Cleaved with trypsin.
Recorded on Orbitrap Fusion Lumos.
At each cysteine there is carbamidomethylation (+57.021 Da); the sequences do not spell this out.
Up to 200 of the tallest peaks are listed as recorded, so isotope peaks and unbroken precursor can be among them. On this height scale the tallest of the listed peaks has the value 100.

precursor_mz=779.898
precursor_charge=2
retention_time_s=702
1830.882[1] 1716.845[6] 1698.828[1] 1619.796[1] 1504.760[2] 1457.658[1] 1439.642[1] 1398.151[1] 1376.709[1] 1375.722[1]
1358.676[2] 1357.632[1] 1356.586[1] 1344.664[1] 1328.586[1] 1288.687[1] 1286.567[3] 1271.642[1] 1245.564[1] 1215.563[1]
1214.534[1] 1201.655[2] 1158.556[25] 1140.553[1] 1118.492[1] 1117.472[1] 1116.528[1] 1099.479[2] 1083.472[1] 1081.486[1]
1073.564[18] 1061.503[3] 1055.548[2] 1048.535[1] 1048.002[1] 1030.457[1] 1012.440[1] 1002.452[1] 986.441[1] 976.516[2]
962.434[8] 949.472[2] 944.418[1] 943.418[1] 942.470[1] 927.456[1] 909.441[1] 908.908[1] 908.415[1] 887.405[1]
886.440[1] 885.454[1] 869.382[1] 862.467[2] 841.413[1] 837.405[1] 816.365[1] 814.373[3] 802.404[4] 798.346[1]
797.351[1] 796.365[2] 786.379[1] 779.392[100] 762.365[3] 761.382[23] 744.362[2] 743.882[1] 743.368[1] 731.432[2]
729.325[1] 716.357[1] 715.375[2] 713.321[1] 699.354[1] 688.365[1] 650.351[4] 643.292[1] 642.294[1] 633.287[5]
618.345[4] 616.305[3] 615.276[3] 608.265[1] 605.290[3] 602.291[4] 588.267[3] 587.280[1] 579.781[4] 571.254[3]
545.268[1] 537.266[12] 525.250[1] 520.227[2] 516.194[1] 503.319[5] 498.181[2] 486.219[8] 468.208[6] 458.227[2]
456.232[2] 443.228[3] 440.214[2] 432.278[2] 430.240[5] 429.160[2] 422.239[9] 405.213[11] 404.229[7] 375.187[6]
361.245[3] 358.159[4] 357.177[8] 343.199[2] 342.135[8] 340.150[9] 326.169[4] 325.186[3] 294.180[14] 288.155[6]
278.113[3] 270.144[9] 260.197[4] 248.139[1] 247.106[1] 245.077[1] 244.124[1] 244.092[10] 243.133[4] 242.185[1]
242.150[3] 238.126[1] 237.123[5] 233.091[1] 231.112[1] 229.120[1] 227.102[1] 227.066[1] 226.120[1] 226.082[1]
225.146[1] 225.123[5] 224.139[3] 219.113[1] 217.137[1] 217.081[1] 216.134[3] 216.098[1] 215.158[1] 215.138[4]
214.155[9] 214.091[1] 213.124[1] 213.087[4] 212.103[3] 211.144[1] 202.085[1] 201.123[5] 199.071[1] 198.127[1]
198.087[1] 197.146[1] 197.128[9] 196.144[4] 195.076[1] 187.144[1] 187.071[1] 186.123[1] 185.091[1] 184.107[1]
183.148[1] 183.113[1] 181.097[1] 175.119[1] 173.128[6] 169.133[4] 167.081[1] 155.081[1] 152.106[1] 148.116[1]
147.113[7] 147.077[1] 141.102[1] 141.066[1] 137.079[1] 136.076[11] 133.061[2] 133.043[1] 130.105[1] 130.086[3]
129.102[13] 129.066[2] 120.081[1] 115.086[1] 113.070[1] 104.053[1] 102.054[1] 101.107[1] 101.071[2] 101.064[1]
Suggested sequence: SLSLPVCSVADSAPR
Match probability: 0.99
Mods: only the fixed ones
Calculated monoisotopic mass: 1557.7821 Da
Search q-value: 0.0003
Observed mass: 1557.781 Da
Residues the ladder does not order: S1-L2, S12-P14
Marked peaks:
| m/z | ion |
|---|---|
| 133.04 | imm(C(cam)) |
| 173.13 | a2 |
| 175.12 | y1 |
| 183.11 | b2-H2O |
| 201.12 | b2 |
| 270.14 | b3-H2O |
| 288.16 | b3 |
| 430.24 | y4 |
| 545.27 | y5 |
| 579.78 | y11²⁺ |
| 616.31 | y6 |
| 715.38 | y7 |
| 802.40 | y8 |
| 944.42 | y9-H2O |
| 962.43 | y9 |
| 1061.50 | y10 |
| 1140.55 | y11-H2O |
| 1158.56 | y11 |
| 1271.64 | y12 |
| 1358.68 | y13 |